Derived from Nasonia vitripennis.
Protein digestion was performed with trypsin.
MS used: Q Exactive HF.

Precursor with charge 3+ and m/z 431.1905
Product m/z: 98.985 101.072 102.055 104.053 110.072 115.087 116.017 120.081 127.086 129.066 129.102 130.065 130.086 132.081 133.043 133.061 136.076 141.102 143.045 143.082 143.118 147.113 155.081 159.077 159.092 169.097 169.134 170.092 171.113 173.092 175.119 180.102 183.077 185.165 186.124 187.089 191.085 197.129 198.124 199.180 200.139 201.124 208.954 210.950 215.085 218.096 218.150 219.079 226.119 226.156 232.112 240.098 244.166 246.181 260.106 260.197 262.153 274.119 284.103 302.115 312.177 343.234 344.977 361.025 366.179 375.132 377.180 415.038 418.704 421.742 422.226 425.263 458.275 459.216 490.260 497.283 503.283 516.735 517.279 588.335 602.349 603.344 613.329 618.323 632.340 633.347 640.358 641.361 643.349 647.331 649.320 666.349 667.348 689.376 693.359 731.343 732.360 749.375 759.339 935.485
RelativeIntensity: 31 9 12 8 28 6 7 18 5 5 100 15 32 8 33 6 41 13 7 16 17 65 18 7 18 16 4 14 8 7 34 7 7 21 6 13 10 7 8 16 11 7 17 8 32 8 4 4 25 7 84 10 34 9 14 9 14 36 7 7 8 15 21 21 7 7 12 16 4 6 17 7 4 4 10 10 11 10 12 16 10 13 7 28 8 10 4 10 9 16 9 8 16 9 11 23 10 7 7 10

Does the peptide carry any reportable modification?
Yes, the following: carbamidomethylation on C1 and oxidation on M6.

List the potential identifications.
1) C(cam)VDWSM(ox)NHVK (prob. 99%)

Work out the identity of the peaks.
104.05: immonium M
110.07: immonium H
129.10: y1-H2O
130.09: y1-NH3
133.04: a1
147.11: y1
159.09: immonium W
232.11: a2
246.18: y2
260.11: b2
366.18: y6(2+)
375.13: b3
459.22: y7(2+)
497.28: y4
516.74: y8(2+)
667.35: y6-CH4SO
731.34: y6

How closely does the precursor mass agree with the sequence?
Error +0.9 ppm vs. calculated m/z 431.1901.

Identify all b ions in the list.
b2 and b3.